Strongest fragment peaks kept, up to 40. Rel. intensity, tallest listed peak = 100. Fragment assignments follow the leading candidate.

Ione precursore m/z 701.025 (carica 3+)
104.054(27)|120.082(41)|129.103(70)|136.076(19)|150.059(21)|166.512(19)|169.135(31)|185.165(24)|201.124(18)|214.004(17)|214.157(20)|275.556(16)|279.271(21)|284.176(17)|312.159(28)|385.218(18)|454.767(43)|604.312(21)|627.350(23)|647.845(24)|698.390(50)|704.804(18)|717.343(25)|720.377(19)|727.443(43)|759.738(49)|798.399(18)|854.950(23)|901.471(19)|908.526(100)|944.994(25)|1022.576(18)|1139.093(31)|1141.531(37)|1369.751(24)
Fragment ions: 284.176 y2 +HK | 385.218 y3 +T | 627.350 y5 +EL | 698.390 y6 +A | 908.526 y8 +PL | 454.767 y8^2 | 1022.576 y9 +N | 604.312 b5 | 129.103 y1-18 | 312.159 b3-17 | 717.343 b6-18 | 214.157 a2 | 201.124 internal LS | 104.054 immonium M | 120.082 immonium F
Possible peptides:
1. QLSQFMDQTNPLAELTHK	probable
Modified residues: none | Monoisotopic mass: 2100.0310 Da | Bonds covered: 7 of 17 | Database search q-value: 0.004 | Observed mass: 2100.053 Da

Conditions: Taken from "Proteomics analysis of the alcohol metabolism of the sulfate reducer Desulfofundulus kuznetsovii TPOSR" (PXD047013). The sample originates from Desulfofundulus sp. TPOSR. Sample details: strain: TPOSR (DSM 110707); genome: GCF_011393055.1; material: cells; treatment: methanol (20 mM) as electron donor; time: mid-exponential phase. Proteins were subjected to digestion with trypsin. Data were collected with HCD fragmentation on Orbitrap Exploris 480.